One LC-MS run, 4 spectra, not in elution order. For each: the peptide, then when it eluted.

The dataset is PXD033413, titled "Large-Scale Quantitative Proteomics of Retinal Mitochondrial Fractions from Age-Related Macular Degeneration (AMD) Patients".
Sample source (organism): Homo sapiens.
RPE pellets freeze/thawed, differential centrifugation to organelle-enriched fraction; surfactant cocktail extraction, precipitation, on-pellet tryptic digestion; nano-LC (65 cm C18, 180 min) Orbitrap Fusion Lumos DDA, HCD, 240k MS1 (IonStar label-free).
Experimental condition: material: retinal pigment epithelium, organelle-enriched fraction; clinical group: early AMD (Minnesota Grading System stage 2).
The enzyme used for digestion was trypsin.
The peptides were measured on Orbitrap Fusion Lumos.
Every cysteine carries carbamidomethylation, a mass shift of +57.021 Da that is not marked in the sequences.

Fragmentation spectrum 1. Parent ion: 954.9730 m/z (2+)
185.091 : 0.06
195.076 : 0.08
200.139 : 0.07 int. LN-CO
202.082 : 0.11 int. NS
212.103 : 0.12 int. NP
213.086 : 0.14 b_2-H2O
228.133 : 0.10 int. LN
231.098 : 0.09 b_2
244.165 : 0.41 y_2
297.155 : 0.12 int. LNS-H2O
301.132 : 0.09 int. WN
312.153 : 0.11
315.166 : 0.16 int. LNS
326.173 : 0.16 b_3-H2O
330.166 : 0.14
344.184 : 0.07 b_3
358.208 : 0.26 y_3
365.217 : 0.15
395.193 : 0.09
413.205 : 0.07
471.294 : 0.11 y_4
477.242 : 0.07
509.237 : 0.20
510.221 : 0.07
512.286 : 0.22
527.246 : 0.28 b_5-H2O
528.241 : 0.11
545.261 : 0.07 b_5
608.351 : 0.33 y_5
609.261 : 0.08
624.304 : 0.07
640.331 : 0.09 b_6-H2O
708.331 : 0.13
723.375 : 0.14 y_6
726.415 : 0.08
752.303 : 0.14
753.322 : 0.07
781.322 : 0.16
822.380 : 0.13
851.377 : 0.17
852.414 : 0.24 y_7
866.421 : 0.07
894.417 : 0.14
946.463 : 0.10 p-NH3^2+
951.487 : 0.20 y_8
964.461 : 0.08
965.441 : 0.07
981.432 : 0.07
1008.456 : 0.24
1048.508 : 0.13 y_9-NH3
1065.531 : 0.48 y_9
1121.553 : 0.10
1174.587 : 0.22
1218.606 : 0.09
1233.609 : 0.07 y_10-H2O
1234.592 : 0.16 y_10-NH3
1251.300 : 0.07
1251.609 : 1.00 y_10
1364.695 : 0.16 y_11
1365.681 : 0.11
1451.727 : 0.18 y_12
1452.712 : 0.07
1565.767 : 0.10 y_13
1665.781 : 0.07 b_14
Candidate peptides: {"ETLNSIWNVEDHINPK": "99%"}
Probably mixed in: FSPNSSNPIIVSCGWDK, 2+, precursor 954.45. Ions: 752.30 y_6, 851.38 y_7, 964.46 y_8, 1174.59 y_10
RT: 85.5 min

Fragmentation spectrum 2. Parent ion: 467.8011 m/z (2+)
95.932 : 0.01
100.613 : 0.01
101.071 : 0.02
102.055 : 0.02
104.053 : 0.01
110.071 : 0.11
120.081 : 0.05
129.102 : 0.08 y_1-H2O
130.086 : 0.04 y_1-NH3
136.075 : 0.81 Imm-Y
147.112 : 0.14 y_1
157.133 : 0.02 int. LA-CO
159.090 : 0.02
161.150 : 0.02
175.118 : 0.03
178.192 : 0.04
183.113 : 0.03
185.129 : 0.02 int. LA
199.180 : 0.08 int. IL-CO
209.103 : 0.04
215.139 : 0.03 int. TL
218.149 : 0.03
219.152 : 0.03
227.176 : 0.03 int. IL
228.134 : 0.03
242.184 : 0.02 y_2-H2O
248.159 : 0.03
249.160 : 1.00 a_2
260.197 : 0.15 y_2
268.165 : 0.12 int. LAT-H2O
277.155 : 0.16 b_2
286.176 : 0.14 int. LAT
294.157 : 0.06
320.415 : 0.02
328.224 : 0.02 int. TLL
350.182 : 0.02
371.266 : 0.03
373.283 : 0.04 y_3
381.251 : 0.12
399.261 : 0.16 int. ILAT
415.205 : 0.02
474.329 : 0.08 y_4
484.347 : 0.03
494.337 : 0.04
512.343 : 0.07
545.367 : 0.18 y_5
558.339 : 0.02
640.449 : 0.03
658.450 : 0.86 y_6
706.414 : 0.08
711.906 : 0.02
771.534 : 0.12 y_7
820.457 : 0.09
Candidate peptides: {"YILATLLK": "99%"}
RT: 98.2 min

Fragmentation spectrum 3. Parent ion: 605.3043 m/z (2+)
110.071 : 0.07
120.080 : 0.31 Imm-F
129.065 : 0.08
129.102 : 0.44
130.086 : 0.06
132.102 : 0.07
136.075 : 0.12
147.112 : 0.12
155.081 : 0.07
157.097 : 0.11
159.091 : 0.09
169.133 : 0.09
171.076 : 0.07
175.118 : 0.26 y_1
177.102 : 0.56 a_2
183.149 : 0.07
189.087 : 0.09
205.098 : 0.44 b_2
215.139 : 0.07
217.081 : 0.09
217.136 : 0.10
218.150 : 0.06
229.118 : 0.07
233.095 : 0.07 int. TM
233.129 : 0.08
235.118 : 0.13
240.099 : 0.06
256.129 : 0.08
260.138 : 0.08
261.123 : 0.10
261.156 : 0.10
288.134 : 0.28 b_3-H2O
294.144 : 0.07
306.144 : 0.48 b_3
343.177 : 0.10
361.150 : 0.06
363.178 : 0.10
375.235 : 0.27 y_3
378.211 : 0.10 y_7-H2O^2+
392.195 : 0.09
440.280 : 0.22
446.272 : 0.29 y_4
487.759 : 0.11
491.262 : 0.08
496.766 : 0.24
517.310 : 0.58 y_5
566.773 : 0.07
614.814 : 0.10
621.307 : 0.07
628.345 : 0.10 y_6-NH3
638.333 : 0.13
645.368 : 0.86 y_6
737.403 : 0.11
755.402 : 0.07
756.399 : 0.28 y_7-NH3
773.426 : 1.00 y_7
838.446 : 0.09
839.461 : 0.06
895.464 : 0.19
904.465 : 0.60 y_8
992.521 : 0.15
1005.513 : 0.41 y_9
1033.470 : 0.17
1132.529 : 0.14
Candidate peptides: {"GFTMQQAASLR": "99%"}
RT: 60.1 min

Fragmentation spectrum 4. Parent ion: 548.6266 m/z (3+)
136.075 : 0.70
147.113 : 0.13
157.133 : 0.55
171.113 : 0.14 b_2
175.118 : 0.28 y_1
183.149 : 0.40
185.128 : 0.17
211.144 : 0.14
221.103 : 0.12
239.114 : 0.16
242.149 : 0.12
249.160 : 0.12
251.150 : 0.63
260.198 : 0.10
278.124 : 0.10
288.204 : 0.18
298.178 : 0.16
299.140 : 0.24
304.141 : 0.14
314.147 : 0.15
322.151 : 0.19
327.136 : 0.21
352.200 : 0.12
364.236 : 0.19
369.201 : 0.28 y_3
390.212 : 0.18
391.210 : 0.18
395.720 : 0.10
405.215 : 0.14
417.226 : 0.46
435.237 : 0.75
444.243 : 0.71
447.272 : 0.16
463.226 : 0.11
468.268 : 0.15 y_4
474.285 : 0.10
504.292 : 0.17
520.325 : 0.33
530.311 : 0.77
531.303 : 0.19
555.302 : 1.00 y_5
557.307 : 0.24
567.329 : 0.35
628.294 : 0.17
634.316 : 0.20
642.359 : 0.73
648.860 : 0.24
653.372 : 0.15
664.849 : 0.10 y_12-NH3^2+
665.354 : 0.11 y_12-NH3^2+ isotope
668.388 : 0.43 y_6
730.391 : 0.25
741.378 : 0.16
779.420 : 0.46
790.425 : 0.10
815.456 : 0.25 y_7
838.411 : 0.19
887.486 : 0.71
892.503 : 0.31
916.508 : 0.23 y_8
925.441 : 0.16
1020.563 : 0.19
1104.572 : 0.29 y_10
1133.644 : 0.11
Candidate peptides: {"IGQQLGMTFISVGHR": "99%"}
Probably mixed in: ALYYLQIHPQELR, 3+, precursor 548.63. Ions: 185.13 b_2, 288.20 y_2, 642.36 y_5, 779.42 y_6, 892.50 y_7, 1020.56 y_8, 1133.64 y_9
RT: 80.2 min